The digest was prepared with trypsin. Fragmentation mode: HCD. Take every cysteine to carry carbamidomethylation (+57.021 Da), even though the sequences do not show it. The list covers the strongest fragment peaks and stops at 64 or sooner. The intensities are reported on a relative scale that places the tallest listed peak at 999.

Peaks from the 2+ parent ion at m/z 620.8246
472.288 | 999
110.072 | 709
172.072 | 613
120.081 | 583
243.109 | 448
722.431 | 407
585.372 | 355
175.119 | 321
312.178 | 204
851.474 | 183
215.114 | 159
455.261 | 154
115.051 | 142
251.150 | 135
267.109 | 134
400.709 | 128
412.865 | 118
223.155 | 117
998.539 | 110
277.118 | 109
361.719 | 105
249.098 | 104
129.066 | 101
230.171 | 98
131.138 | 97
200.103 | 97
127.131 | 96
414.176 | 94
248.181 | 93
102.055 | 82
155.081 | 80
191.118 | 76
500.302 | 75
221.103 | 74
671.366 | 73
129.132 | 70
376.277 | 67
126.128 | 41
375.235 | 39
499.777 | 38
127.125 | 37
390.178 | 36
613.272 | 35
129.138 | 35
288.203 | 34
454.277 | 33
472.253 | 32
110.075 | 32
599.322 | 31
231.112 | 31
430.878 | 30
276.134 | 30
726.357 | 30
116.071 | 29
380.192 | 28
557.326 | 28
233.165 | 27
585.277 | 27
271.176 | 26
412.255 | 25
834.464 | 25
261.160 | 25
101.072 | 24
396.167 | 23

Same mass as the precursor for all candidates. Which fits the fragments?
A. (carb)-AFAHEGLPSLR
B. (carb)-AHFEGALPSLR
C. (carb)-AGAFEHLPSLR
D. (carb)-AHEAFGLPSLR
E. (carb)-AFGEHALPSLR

(carb)-AGAFEHLPSLR, labeled C.

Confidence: confident, 99%
Fragment annotation: internal GA-CO = 101.072, immonium E = 102.055, immonium H = 110.072, b(1) = 115.051, immonium F = 120.081, internal GA = 129.066, b(2) = 172.072, y(1) = 175.119, a(3) = 215.114, internal HL-CO = 223.155, b(3) = 243.109, internal EH-H2O = 249.098, internal HL = 251.150, internal EH = 267.109, y(2)-NH3 = 271.176, internal GAF = 276.134, internal FE = 277.118, y(2) = 288.203, y(6)^2+ = 361.719, y(3) = 375.235, internal EHL = 380.192, b(4) = 390.178, internal FEH-H2O = 396.167, internal FEH = 414.176, y(4)-H2O = 454.277, y(4)-NH3 = 455.261, y(4) = 472.288, y(8)^2+ = 499.777, y(5) = 585.372, y(6) = 722.431, y(7) = 851.474, y(8) = 998.539